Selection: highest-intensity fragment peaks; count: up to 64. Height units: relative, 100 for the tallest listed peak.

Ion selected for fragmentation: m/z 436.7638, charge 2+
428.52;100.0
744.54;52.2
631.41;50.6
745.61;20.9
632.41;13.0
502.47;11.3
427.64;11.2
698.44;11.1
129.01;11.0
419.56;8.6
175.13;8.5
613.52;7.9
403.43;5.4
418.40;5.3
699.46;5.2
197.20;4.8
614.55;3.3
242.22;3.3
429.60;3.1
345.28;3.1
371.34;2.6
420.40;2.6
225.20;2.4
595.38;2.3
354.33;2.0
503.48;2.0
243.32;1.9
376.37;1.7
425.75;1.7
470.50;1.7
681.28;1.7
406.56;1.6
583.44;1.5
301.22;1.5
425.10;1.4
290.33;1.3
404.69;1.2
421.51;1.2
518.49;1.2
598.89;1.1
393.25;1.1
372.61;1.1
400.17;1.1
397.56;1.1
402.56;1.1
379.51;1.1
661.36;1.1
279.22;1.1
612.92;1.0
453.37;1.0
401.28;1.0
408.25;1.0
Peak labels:
y1: 175.13
y3: 403.43
y4: 502.47
y5: 631.41
y6: 744.54
b2: 242.22
b3: 371.34
b6: 698.44
y5-H2O: 613.52
b2-NH3: 225.20
p-H2O++: 427.64
y4 13C: 503.48
y5-H2O 13C: 614.55
y5 13C: 632.41
b6 13C: 699.46
y6 13C: 745.61
Interpretation: KIEVLDR
Assignment confidence: very high
Other possibilities: nothing close
Modified residues: none
Mass error: +0.4 ppm
Cleavages seen: 5 of 6
Neutral mass: 871.513 Da
Order not fixed by the main ion series: L5-D6

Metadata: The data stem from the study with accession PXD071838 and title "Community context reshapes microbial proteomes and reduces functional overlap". Pellets sonicated, supernatant proteins enriched with StrataClean beads; SDS-PAGE lanes cut and in-gel digested (pairwise pellets: S-Trap plus basic pH RP fractionation). C18 nanoLC 100 min gradient, CID on LTQ Orbitrap, Orbitrap Velos Pro or Orbitrap Elite. The peptides result from digestion with trypsin. MS2 fragmentation method: CID. Fragment m/z values are accurate only to about 0.5.